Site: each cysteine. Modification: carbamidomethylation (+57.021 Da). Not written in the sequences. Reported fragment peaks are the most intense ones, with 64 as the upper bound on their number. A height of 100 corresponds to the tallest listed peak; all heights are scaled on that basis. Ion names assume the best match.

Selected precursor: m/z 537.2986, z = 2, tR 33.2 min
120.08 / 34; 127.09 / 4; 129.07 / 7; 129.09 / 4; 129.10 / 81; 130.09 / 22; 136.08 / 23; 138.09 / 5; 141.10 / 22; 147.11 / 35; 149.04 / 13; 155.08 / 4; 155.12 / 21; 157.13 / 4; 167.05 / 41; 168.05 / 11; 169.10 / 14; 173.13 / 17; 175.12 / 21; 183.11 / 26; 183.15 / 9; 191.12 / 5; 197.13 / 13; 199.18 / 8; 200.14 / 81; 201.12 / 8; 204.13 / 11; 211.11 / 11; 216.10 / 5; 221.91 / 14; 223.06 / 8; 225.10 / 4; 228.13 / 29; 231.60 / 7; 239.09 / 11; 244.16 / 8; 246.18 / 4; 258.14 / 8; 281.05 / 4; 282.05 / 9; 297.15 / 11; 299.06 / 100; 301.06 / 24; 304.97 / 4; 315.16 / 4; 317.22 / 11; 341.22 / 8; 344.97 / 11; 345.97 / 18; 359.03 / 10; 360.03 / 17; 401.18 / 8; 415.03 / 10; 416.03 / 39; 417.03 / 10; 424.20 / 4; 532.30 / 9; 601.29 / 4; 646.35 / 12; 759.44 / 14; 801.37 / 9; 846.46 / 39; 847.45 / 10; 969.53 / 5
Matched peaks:
- 147.11: y1
- 246.18: y2
- 317.22: y3
- 532.30: y5
- 646.35: y6
- 759.44: y7
- 846.46: y8
- 228.13: b2
- 315.16: b3
- 129.10: y1-H2O
- 130.09: y1-NH3
- 258.14: y5-NH3^2
- 211.11: b2-NH3
- 297.15: b3-H2O
- 200.14: a2
- 401.18: int NSQA
Call: NLSLNSQAVK [99%]
Mods: none; Formula: C45H80N14O16; Explained intensity: 36%; Bond coverage: 7 of 9; From protein: G2/M phase-specific E3 ubiquitin-protein ligase (G2e3, Q5RJY2); Precursor neutral mass: 1072.583 Da

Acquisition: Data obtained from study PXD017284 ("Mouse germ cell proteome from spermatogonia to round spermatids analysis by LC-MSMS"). Material from Mus musculus was analysed. Recorded for this sample: material: male germ cells; fraction: fraction 3. The digest was prepared with trypsin. Fragmentation by HCD; spectra measured on Q Exactive HF.